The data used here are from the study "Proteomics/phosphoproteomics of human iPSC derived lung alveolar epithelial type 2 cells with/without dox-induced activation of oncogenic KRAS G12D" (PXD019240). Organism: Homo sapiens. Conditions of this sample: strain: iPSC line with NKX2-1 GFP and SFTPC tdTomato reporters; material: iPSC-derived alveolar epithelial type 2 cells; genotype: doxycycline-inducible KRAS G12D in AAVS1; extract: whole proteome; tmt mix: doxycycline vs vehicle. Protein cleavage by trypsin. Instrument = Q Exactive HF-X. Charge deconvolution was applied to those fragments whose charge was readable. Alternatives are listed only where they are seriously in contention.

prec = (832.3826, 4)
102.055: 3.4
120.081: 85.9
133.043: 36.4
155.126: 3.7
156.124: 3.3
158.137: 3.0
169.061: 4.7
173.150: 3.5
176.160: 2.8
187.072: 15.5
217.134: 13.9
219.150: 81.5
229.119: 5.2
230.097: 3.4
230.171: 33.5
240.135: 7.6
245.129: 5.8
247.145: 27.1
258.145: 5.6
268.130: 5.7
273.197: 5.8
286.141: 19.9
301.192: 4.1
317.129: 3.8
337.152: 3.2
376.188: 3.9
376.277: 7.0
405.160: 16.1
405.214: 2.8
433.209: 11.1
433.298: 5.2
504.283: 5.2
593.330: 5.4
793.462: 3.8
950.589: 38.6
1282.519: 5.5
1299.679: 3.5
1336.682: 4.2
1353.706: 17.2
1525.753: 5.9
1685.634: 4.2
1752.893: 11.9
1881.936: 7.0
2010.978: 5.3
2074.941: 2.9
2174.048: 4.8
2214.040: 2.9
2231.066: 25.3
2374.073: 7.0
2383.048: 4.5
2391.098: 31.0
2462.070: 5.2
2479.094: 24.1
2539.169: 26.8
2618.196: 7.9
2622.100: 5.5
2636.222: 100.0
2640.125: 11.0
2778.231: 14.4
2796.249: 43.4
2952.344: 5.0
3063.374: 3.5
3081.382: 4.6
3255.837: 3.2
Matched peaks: 376.277: y1 +K(tmt), 433.298: y2 +G, 593.330: y3 +C(cam), 950.589: y4 +K(tmt), 1353.706: y7 +QC(cam)D, 1525.753: y9 +GD, 1752.893: y11 +AR, 1881.936: y12 +E, 2010.978: y13 +E, 2174.048: y14 +Y, 2231.066: y15 +G, 2391.098: y16 +C(cam), 247.145: b2 +FV, 376.188: b3 +E, 433.209: b4 +G, 1336.682: y7-NH3, 2214.040: y15-NH3, 2374.073: y16-NH3, 2618.196: y18-NH3, 2778.231: y19-NH3, 3063.374: y22-NH3, 219.150: a2, 405.214: a4, 169.061: int. EG-H2O, 187.072: int. EG, 217.134: int. PF-CO, 229.119: int. VE, 245.129: int. PF, 268.130: int. VEG-H2O, 286.141: int. VEG, 317.129: int. GVC(cam), 405.160: int. C(cam)PF, 102.055: imm(E), 120.081: imm(F), 133.043: imm(C(cam)), 230.171: tag ion
Potential peptides: {"FVEGVC(cam)PFC(cam)GYEEARGDQC(cam)DK(tmt)C(cam)GK(tmt)": "almost certain"}
Mods: carbamidomethylation on C6, carbamidomethylation on C9, carbamidomethylation on C19, a TMT 6/10/11-plex tag on K21, carbamidomethylation on C22 and a TMT 6/10/11-plex tag on K24 | Monoisotopic mass: 3325.5030 Da | Precursor error: -0.5 ppm | Intensity explained: 66% | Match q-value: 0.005 | Protein match: Methionine--tRNA ligase, cytoplasmic (MARS1, P56192) | Position in protein: 400-423 | Measured neutral mass: 3325.501 Da